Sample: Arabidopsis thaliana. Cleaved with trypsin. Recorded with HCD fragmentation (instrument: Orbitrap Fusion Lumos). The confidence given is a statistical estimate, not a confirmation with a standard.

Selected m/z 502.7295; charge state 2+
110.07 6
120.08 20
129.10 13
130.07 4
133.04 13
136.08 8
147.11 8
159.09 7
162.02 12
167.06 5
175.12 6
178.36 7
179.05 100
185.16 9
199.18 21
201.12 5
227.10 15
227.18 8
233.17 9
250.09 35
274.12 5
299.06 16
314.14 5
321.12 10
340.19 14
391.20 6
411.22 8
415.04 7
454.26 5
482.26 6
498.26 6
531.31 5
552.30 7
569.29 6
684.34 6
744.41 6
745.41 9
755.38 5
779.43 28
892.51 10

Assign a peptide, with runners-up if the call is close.
* WSPELAAAC[Carbamidomethyl] (prob. 0.98)

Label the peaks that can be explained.
  179.05 y1
  250.09 y2
  340.19 int(PEL)
  133.04 immonium C(cam)
  321.12 y3
  411.22 int(PELA)
  159.09 immonium W
  684.34 b6
  482.26 int(PELAA)
  274.12 b2
  314.14 int(SPE)
  755.38 b7

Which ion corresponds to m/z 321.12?
The peak at m/z 321.12 is assigned to y3, which represents the last 3 residues (AAC), charge 1+.